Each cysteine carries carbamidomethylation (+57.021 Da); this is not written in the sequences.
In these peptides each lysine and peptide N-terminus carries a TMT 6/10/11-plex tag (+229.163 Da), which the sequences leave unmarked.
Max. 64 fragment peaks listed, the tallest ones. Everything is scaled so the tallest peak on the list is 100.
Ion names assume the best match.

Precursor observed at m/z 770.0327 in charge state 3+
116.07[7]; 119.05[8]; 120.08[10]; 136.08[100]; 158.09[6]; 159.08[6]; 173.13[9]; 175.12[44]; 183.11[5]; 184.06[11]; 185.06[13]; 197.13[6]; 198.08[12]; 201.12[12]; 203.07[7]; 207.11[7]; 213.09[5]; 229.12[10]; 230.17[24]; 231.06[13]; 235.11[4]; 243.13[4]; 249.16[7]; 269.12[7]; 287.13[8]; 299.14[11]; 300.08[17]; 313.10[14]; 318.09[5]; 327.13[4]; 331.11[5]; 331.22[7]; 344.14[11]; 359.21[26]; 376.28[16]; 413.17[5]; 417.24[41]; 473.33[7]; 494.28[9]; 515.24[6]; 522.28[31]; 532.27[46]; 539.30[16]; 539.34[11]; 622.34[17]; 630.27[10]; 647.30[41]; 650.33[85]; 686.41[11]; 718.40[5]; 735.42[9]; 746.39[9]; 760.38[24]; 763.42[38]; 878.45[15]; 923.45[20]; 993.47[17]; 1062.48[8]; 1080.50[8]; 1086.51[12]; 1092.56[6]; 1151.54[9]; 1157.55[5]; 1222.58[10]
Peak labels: {"y1+ +R": 175.12, "y3+ +LE": 417.24, "y4+ +D": 532.27, "y5+ +N(+0.98)": 647.30, "y6+ +L": 760.38, "y7+ +Y": 923.45, "y8+ +Y": 1086.51, "y9+ +A": 1157.55, "b1+ +E": 359.21, "b2+ +Y": 522.28, "b3+ +Q": 650.33, "b4+ +L": 763.42, "b5+ +N(+0.98)": 878.45, "b6+ +D": 993.47, "b7+ +S": 1080.50, "b8+ +A": 1151.54, "b9+ +A": 1222.58, "y1-NH3+": 158.09, "y2-NH3+": 287.13, "y4-NH3+": 515.24, "y5-NH3+": 630.27, "b4-NH3+": 746.39, "b7-H2O+": 1062.48, "a1+": 331.22, "a2+": 494.28, "a3+": 622.34, "a4+": 735.42, "SA internal": 159.08, "DS-H2O internal": 185.06, "LN(+0.98)-CO internal": 201.12, "DS internal": 203.07, "AY-CO internal": 207.11, "LN(+0.98) internal": 229.12, "N(+0.98)D internal": 231.06, "AY internal": 235.11, "LE internal": 243.13, "YY-CO internal": 299.14, "N(+0.98)DS-H2O internal": 300.08, "N(+0.98)DS internal": 318.09, "YY internal": 327.13, "LN(+0.98)D internal": 344.14, "imm. Y": 136.08, "tag ion": 230.17}
Candidates, best first:
#1 EYQLN(+0.98)DSAAYYLN(+0.98)DLER (confidence 0.99)
Modifications: deamidation on N5 and deamidation on N13
Molecular formula: C99[13C]4H151N22[15N]O37
Monoisotopic mass: 2307.0746 Da
Mass error: +0.7 ppm
Bond coverage: 15 of 16
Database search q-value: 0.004
Organism: Homo sapiens
Observed mass: 2307.076 Da

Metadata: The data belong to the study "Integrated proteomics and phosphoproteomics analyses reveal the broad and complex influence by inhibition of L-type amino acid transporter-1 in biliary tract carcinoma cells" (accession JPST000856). Source species: Homo sapiens. Conditions of this sample: strain: KKU-100; material: biliary tract cancer cells; extract: whole proteome. Protein cleavage by trypsin. Which instrument? Q Exactive.